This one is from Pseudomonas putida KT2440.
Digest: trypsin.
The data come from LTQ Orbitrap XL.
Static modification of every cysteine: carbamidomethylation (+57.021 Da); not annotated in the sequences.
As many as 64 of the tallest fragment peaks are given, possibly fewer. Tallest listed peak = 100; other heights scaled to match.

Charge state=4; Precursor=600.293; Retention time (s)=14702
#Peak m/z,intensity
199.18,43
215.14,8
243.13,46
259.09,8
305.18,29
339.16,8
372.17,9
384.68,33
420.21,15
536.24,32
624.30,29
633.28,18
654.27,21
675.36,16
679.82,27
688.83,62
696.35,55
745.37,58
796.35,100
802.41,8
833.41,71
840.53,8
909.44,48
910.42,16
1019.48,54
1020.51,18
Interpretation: YKEDPYLIEEVWHYIDSAK
Posterior probability: 99%
Formula: C113H160N24O34 | Theoretical neutral mass: 2397.1529 Da | Explained intensity: 80% | Bonds covered: 11 of 18 | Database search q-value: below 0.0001 | Source protein: DUF4325 domain-containing protein (PP_5550, A0A140FWA3) | Species: Pseudomonas putida | Stretches of unproven order: Y1-D4, E10-V11, Y14-I15, S17-K19
Interpreted peaks: y3 +SAK (305.18), y4 +D (420.21), y6 +YI (696.35), y7 +H (833.41), y8 +W (1019.48), y10++ +EV (624.30), y11++ +E (688.83), y12++ +I (745.37), b4 (536.24), b5 +P (633.28), b6 +Y (796.35), b7 +L (909.44), y11-H2O++ (679.82), IE-CO internal (215.14), IE internal (243.13), EE internal (259.09), IEE internal (372.17)